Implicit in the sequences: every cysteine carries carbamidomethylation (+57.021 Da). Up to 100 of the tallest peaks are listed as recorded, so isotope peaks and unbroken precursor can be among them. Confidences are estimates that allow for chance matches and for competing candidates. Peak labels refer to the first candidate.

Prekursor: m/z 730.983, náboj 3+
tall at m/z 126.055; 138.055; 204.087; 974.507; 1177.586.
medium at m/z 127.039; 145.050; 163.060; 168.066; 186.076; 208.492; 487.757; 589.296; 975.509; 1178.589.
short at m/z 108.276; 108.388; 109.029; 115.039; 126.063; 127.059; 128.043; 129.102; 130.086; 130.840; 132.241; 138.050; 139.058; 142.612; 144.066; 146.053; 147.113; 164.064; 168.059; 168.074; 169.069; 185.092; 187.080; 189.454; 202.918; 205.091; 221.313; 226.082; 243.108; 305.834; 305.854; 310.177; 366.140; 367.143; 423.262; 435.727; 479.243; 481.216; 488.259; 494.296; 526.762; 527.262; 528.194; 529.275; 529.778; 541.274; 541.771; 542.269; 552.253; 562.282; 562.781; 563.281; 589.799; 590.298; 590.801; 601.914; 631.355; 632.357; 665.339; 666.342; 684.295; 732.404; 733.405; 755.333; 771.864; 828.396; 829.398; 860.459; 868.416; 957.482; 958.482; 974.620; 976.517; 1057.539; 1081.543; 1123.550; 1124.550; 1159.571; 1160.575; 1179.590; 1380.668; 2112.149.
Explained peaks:
m/z 204.09: oxonium HexNAc
m/z 138.06: oxonium HexNAc fragment
m/z 974.51: Y0
m/z 1177.59: Y1
m/z 168.07: oxonium HexNAc-2H2O
m/z 1178.59: Y1 iso1
m/z 186.08: oxonium HexNAc-H2O
m/z 975.51: Y0 iso1
m/z 589.30: Y1^2
m/z 487.76: Y0^2
m/z 366.14: oxonium HexHexNAc
m/z 1179.59: Y1 iso2
m/z 488.26: Y0^2 iso1
m/z 589.80: Y1^2 iso1
m/z 144.07: oxonium HexNAc fragment
m/z 205.09: oxonium HexNAc iso1
m/z 139.06: oxonium HexNAc fragment iso1
m/z 976.52: Y0 iso2
m/z 665.34: b6
m/z 552.25: b5
m/z 494.30: y4
m/z 169.07: oxonium HexNAc-2H2O iso1
m/z 310.18: y2
m/z 481.22: b4
m/z 590.30: Y1^2 iso2
m/z 147.11: y1
m/z 631.36: y5
m/z 528.19: oxonium Hex2HexNAc
m/z 187.08: oxonium HexNAc-H2O iso1
m/z 243.11: b2
m/z 1380.67: Y2
m/z 829.40: b7 iso1
m/z 666.34: b6 iso1
m/z 828.40: b7
m/z 771.86: Y3^2
m/z 860.46: y7
m/z 129.10: y1-H2O
m/z 226.08: b2-NH3
m/z 423.26: y3
m/z 632.36: y5 iso1
m/z 367.14: oxonium HexHexNAc iso1
m/z 130.09: y1-NH3
m/z 590.80: Y1^2 iso3
Potential peptides:
#1 N[+1216.4229]QTHAIYK - fairly high
Formula: C89H143N15O48
Monoisotopic mass: 2189.9210 Da
Intensity explained: 66%
Protein match: Pancreatic secretory granule membrane major glycoprotein GP2 (GP2, P55259)
Order not fixed by the main ion series: none

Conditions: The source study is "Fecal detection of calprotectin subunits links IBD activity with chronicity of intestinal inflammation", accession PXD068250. Sampled organism(s): Homo sapiens. The proteins underwent trypsin digestion. Mass spectrometer Orbitrap Eclipse, fragmentation HCD.